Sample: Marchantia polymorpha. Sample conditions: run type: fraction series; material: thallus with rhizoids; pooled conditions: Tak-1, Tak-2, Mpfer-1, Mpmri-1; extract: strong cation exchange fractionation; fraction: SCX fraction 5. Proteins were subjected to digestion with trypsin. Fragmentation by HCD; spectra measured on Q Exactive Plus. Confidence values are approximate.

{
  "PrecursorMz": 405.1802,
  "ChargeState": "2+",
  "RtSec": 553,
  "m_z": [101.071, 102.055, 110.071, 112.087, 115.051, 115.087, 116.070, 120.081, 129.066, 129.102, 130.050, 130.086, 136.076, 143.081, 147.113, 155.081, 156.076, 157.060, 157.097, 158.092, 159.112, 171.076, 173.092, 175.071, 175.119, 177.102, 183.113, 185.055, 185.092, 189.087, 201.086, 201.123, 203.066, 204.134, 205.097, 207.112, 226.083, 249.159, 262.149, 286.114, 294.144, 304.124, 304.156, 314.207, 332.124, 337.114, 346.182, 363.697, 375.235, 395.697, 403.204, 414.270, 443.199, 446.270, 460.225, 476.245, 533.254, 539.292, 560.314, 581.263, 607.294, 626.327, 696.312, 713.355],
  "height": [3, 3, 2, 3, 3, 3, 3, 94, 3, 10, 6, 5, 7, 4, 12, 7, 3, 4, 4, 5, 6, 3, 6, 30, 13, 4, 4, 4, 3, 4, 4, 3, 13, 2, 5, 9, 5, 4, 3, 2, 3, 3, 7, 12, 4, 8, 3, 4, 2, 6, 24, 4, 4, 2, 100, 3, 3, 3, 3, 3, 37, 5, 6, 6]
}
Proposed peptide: DSFGGNGR [0.99]
Formula: C32H48N12O13; Mass error: -0.7 ppm; Matched intensity: 61%; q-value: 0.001; Source protein: Conserved oligomeric Golgi complex subunit 3 (AXG93_4022s1100, A0A176VZ63); Protein positions: 207-214; Organism: Marchantia polymorpha; Measured neutral mass: 808.346 Da
Assignments:
175.119: y1
346.182: y3
403.204: y4
460.225: y5
607.294: y6
203.066: b2
158.092: y1-NH3
443.199: y5-NH3
185.055: b2-H2O
332.124: b3-H2O
175.071: a2
115.051: int GG
177.102: int FG-CO
205.097: int FG
286.114: int GGNG
112.087: imm R-NH3
120.081: imm F